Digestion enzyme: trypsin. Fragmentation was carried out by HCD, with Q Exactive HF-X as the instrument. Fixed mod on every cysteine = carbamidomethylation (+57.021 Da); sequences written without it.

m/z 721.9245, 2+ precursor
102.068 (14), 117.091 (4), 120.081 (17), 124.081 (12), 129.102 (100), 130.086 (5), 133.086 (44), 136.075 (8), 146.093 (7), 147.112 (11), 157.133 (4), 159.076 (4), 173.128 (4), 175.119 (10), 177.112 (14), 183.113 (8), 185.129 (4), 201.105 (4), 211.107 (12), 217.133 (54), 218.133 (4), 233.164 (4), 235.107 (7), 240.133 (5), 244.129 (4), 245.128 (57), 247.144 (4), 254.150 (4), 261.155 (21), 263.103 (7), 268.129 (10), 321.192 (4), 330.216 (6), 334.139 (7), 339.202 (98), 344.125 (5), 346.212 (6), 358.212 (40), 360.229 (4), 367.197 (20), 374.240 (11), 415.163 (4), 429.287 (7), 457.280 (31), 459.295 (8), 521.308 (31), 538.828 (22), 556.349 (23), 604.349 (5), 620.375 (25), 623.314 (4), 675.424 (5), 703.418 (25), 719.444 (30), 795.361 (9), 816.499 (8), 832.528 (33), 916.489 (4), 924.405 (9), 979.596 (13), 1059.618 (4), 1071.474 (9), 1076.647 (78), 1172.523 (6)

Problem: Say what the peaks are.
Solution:
mz,ion
147.112,y1
261.155,y2
374.240,y3
521.308,y4
620.375,y5
719.444,y6
360.229,y6++
832.528,y7
979.596,y8
1076.647,y9
538.828,y9++
211.107,b2
268.129,b3
367.197,b4
129.102,y1-H2O
130.086,y1-NH3
244.129,y2-NH3
1059.618,y9-NH3
183.113,a2
240.133,a3
339.202,a4
254.150,int(GVP)
346.212,int(VVF)
358.212,int(PFI)
457.280,int(VPFI)
459.295,int(FIVV)
556.349,int(PFIVV)
703.418,int(PFIVVF)
120.081,Imm-F

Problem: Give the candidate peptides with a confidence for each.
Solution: [Gln->pyro-Glu]-QVGVPFIVVFLNK (99%)
Another precursor seems to contribute: GTLTFEGDATFER/2 at m/z 722.34, with b2 159.076, y1 175.119, y5 623.314, y7 795.361, y8 924.405, y9 1071.474, y10 1172.523